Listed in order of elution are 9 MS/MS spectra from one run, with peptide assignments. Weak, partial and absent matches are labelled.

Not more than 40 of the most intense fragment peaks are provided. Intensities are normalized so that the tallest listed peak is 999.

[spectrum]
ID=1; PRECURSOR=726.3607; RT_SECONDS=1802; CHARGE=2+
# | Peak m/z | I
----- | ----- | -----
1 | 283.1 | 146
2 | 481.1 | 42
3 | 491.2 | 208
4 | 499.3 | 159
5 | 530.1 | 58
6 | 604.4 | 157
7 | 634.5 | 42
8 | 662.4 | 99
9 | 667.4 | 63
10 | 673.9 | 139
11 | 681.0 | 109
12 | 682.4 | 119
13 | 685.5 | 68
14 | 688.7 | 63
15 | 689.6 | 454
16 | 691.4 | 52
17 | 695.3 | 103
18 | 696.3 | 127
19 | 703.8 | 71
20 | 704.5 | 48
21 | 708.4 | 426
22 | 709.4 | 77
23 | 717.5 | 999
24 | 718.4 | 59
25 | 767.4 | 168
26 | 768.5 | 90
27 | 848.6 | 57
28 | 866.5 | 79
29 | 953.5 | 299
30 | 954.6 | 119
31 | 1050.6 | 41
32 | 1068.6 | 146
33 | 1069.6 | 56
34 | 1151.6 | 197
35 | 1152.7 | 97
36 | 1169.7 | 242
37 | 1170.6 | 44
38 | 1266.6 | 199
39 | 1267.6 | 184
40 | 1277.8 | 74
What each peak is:
717.5  p-18(2+)
953.5  y8
1169.7  y10
491.2  y4
1266.6  y11
1151.6  y10-18
1267.6  y11 isotope
767.4  y6
499.3  b4
604.4  y5
283.1  b2
1068.6  y9
954.6  y8 isotope
1152.7  y10-18 isotope
768.5  y6 isotope
866.5  y7
1277.8  b11
685.5  b6
667.4  b6-18
1069.6  y9 isotope
1170.6  y10 isotope
1050.6  y9-18
Interpretation: (cam)-KPTDSVYISNDR
Probability: 60%
Not ruled out: K(cam)PTDSVYISNDR (10%)

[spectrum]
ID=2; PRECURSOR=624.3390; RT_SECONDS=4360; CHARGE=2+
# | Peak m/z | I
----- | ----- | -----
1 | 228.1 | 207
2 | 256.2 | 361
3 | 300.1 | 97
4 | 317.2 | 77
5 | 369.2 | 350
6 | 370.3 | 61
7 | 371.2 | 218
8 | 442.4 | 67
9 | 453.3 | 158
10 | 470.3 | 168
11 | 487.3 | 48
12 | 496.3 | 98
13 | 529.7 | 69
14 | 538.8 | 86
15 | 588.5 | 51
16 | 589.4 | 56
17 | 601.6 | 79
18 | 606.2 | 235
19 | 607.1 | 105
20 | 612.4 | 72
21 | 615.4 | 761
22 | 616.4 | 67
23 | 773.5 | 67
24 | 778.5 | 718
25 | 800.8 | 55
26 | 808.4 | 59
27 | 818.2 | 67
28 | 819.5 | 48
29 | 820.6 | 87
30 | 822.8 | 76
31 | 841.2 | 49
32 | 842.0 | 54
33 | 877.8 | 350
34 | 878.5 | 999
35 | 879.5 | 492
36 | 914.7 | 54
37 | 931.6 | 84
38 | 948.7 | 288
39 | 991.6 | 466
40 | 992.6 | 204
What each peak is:
778.5  y7
877.8  y8
948.7  y9
371.2  b4
470.3  b5
453.3  b5-17
300.1  b3
538.8  y10(2+)
931.6  b9
317.2  y3
442.4  a5
914.7  b9-17
Interpretation: (cam)-GGQAVYNALGLK
Probability: 40%

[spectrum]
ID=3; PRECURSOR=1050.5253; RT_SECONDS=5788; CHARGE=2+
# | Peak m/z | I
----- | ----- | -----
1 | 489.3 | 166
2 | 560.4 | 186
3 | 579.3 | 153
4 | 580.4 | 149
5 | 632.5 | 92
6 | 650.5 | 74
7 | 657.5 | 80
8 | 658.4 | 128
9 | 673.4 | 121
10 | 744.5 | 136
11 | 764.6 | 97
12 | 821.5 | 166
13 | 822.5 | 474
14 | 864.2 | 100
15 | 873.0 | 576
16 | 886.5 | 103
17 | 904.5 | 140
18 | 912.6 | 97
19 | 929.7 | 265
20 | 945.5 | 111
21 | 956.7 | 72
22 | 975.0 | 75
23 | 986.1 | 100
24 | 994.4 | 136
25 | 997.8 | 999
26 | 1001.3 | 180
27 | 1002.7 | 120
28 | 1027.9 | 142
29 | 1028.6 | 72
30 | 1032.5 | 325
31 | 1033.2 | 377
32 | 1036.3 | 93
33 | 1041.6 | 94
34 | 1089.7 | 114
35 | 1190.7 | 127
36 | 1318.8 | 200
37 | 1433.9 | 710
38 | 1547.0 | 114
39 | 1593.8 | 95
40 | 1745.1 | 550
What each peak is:
1433.9  y13
873.0  y16(2+)
1745.1  y16
929.7  y17(2+)
1318.8  y12
560.4  y5
489.3  y4
744.5  y7
1190.7  y11
673.4  y6
1002.7  y9
1547.0  y14
1089.7  y10
864.2  y16-18(2+)
764.6  b7-18
1593.8  b15-18
1041.6  p-18(2+)
650.5  b6-17
Interpretation: QNLPTIDQTSEEALAGVE(cam)K
Probability: 65%

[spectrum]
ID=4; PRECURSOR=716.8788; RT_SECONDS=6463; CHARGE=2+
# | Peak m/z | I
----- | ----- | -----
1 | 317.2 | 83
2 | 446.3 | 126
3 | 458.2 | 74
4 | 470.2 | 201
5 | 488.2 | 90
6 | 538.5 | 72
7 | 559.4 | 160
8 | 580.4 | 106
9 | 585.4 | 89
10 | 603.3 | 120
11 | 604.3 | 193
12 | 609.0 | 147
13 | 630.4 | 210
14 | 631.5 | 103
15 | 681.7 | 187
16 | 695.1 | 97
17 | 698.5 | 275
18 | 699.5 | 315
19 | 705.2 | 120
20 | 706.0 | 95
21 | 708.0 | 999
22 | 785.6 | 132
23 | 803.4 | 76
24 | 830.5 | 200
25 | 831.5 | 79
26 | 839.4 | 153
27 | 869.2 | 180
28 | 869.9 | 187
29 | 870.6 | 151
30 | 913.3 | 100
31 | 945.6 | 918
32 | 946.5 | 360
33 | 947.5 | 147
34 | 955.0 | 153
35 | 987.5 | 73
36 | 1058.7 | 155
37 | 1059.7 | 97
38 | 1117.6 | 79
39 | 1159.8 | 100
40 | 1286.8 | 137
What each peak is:
708.0  p-18(2+)
945.6  y9
946.5  y9 isotope
630.4  y6
470.2  b5-18
830.5  y8
559.4  y5
1058.7  y10
1286.8  b13
446.3  y4
603.3  b6
580.4  y11(2+)
631.5  y6 isotope
1159.8  y11
1059.7  y10 isotope
488.2  b5
585.4  b6-18
317.2  y3
831.5  y8 isotope
803.4  b8
987.5  b10
Interpretation: SGETIDLSAIEGIK
Probability: 99%
Precursor error: -1.8 ppm | Protein match: Pyrimidine-nucleoside phosphorylase (pdp, P39142) | Specificity: one end was not made by the enzyme | Residues the ladder does not order: S1-E3, L7-S8, G12-I13

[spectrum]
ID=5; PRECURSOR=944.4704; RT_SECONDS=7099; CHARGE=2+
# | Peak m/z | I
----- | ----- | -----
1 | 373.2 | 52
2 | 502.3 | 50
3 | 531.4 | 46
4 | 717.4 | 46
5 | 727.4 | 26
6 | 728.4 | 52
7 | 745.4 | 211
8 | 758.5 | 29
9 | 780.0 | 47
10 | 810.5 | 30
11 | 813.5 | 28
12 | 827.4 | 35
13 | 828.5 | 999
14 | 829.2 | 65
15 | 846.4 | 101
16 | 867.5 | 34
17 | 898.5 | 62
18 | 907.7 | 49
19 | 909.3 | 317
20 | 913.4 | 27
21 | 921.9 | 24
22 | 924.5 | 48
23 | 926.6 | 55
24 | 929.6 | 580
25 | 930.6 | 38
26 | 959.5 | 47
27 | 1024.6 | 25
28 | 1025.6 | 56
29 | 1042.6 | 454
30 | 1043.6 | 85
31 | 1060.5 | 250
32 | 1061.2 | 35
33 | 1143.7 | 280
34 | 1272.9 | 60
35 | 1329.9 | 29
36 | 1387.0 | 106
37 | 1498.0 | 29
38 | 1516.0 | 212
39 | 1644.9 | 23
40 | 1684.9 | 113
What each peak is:
828.5  y8
929.6  y9
1042.6  y10
1143.7  y11
1060.5  b9
1516.0  y15
745.4  b6
1684.9  b15
1387.0  y14
846.4  b7
1043.6  y10 isotope
1272.9  y12
1025.6  y10-17
373.2  b2
502.3  b3
959.5  b8
531.4  y5
717.4  a6
930.6  y9 isotope
810.5  y8-18
758.5  y15(2+)
1498.0  y15-18
727.4  b6-18
1024.6  y10-18
1644.9  y16
Interpretation: (cam)-WEEGGETLTPSLDLVGK
Probability: 80%

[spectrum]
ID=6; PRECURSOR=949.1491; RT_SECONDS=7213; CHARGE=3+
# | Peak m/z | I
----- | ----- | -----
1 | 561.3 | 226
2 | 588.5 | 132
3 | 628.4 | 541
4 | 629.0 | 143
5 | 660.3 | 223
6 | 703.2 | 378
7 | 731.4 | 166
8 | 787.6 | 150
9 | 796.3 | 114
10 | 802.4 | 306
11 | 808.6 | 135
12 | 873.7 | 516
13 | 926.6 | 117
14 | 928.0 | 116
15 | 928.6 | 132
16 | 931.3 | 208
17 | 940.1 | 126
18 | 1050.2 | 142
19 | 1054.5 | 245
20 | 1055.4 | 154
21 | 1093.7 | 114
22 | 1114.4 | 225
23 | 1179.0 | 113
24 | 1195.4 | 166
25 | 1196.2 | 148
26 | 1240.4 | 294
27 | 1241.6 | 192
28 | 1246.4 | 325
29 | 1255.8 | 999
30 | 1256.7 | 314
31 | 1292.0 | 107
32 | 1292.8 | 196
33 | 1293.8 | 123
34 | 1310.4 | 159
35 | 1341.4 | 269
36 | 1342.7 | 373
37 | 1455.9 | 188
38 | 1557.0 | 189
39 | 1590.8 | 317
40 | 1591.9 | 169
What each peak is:
1255.8  y13
628.4  y13(2+)
703.2  b12(2+)
1246.4  y24(2+)
1590.8  b14
1256.7  y13 isotope
802.4  y8
561.3  y5
1114.4  y22(2+)
660.3  y6
1591.9  b14 isotope
731.4  y7
1310.4  y25(2+)
1050.2  y21(2+)
928.0  y19(2+)
796.3  b14(2+)
1093.7  b21(2+)
1179.0  b23(2+)
Interpretation: IIQTYQDEN(deam)GKLSVPGDIAAAVAEADR
Probability: 90%
Precursor error: +4.0 ppm | Protein match: Glutamine--fructose-6-phosphate aminotransferase [isomerizing] (glmS, P0CI73) | Residues the ladder does not order: T4-Y5, D7-E8, N9-L12, S13-V14, P15-A19, E24-R27

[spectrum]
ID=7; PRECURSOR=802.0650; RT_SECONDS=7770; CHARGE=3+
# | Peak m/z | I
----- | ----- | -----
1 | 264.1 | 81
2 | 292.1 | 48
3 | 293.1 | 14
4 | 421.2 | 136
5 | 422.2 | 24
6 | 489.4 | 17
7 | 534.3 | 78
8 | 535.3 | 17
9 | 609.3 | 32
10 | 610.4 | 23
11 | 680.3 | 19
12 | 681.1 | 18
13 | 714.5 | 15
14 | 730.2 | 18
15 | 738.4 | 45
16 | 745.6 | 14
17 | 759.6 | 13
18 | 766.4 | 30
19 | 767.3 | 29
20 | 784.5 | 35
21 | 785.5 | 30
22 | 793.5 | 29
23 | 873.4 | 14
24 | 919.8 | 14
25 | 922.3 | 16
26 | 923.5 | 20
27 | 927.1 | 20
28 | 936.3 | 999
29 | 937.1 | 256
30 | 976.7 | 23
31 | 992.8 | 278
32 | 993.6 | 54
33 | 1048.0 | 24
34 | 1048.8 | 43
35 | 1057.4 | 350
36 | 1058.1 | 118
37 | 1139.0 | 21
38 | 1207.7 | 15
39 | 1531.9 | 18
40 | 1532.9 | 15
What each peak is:
936.3  y16(2+)
1057.4  y18(2+)
992.8  y17(2+)
421.2  b3
264.1  a2
534.3  b4
292.1  b2
738.4  y6
609.3  y5
766.4  y13(2+)
422.2  b3 isotope
1048.0  y18-18(2+)
1139.0  y19(2+)
535.3  b4 isotope
873.4  b7
Interpretation: (cam)-AYELPELPYAYDALEPHIDK
Probability: 35%

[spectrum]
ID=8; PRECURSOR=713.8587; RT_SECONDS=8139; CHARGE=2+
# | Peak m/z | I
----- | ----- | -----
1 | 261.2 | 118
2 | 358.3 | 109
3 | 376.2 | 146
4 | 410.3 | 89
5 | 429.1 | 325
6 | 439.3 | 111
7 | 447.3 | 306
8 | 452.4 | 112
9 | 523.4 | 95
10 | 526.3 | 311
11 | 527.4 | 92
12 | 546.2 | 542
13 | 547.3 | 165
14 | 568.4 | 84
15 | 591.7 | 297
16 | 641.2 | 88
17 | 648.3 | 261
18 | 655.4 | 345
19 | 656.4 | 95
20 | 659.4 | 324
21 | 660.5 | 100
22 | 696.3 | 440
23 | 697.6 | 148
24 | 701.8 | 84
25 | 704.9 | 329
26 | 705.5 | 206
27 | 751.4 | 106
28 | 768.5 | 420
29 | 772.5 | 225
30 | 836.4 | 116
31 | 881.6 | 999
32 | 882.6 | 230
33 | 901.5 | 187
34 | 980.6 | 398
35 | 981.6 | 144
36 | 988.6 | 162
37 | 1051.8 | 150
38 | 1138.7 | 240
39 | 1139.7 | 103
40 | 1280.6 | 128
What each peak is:
881.6  y7
546.2  b5
768.5  y6
980.6  y8
655.4  y5
704.9  p-18(2+)
659.4  b6
526.3  y4
447.3  b4
1138.7  y10
882.6  y7 isotope
772.5  b7
901.5  b8
547.3  b5 isotope
988.6  b9
1051.8  y9
376.2  b3
981.6  y8 isotope
1280.6  b11
261.2  a2
439.3  y3
358.3  b3-18
751.4  y6-17
1139.7  y10 isotope
660.5  b6 isotope
656.4  y5 isotope
527.4  y4 isotope
Interpretation: (+26)-DFSAVLLESEYK
Probability: 85%
Precursor error: +0.1 ppm | Protein match: Immunity protein WapI (wapI, Q07836) | Residues the ladder does not order: D1-F2, E10-Y11

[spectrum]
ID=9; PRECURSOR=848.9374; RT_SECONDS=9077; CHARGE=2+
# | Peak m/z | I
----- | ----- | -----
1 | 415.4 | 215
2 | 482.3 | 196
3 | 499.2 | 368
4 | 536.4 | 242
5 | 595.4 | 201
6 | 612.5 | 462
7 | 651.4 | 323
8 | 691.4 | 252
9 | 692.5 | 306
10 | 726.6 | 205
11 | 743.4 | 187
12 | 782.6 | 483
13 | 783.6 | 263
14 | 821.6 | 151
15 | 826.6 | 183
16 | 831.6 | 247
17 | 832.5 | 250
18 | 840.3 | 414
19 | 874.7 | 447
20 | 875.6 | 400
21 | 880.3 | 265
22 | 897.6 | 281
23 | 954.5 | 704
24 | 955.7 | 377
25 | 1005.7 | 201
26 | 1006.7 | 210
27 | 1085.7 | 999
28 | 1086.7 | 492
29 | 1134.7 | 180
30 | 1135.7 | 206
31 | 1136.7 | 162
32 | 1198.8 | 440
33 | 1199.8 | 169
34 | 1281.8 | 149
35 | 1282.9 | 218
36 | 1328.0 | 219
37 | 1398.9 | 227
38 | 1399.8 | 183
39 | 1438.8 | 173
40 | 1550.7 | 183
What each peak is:
1085.7  y9
954.5  y8
1086.7  y9 isotope
782.6  y6
612.5  b6
1198.8  y10
840.3  p-18(2+)
955.7  y8 isotope
499.2  b5
651.4  y5
897.6  b9-18
783.6  y6 isotope
536.4  y4
1398.9  y12
1328.0  y11
743.4  b7
826.6  b8-18
1550.7  b14
1399.8  y12 isotope
1199.8  y10 isotope
Interpretation: (cam)-AGIAEIMTAMDYLIK
Probability: 25%
Not ruled out: AGIAE(cam)IMTAMDYLIK (5%)

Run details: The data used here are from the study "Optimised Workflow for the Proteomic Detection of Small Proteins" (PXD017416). The origin of the sample is Bacillus subtilis subsp. subtilis str. 168. Sample conditions: strain: 168 trp+; material: cells; extract: trypsin digest; method: LTQ Orbitrap Elite, CID. Cleavage enzyme: trypsin. The peptide ions were fragmented by CID. Low-resolution MS/MS; allow 0.5 m/z on fragment masses.